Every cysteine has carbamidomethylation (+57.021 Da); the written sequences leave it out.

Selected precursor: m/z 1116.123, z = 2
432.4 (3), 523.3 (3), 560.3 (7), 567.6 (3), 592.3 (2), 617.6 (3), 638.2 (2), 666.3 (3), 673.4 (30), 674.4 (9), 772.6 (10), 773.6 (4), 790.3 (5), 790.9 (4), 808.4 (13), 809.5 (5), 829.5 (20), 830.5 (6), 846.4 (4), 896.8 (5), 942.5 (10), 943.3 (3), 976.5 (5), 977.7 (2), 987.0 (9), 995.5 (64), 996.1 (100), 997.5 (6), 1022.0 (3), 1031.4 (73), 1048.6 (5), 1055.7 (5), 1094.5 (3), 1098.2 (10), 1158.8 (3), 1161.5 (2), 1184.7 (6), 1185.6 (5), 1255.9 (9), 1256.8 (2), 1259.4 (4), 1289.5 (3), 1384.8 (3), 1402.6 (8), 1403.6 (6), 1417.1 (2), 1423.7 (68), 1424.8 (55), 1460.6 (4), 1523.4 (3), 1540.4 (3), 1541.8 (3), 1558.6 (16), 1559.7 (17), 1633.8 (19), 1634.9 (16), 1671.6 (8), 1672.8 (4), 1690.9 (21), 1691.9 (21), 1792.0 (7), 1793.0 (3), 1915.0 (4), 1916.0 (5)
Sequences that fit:
- VAAPTTGPIPAAELLGVIQDAAR (0.99)
PTMs: none | Formula: C99H167N27O31 | Theoretical neutral mass: 2230.2321 Da | Intensity explained: 74% | Bonds covered: 16 of 22 | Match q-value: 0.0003 | Protein: Inositol-1-monophosphatase (Os02g0169900, B9F3A0) | Protein positions: 67-89 | Protein's organism: Oryza sativa
What each peak is:
432.4 3 y4
523.3 3 b6-H2O
560.3 7 y5
567.6 3 ?
592.3 2 ?
617.6 3 ?
638.2 2 ?
666.3 3 ?
673.4 30 y6
674.4 9 y6 iso1
772.6 10 y7
773.6 4 y7 iso1
790.3 5 b9-H2O
790.9 4 ?
808.4 13 b9
809.5 5 b9 iso1
829.5 20 y8
830.5 6 y8 iso1
846.4 4 ?
896.8 5 ?
942.5 10 y9
943.3 3 ?
976.5 5 b11
977.7 2 b11 iso1
987.0 9 ?
995.5 64 y20 2+
996.1 100 ?
997.5 6 ?
1022.0 3 ?
1031.4 73 y21 2+
1048.6 5 ?
1055.7 5 y10
1094.5 3 ?
1098.2 10 ?
1158.8 3 b13-H2O
1161.5 2 ?
1184.7 6 y11
1185.6 5 y11 iso1
1255.9 9 y12
1256.8 2 y12 iso1
1259.4 4 ?
1289.5 3 ?
1384.8 3 b15-H2O
1402.6 8 b15
1403.6 6 b15 iso1
1417.1 2 ?
1423.7 68 y14
1424.8 55 y14 iso1
1460.6 4 ?
1523.4 3 ?
1540.4 3 ?
1541.8 3 ?
1558.6 16 b17
1559.7 17 b17 iso1
1633.8 19 y16
1634.9 16 y16 iso1
1671.6 8 ?
1672.8 4 ?
1690.9 21 y17
1691.9 21 y17 iso1
1792.0 7 y18
1793.0 3 y18 iso1
1915.0 4 b20
1916.0 5 b20 iso1

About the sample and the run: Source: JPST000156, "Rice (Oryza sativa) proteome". Biological source: Oryza sativa. Sample details: material: undifferentiated cultured cells; extract: tryptic digest. enzyme=trypsin. For these measurements the instrument was LTQ Orbitrap. Low-resolution MS/MS; allow 0.5 m/z on fragment masses.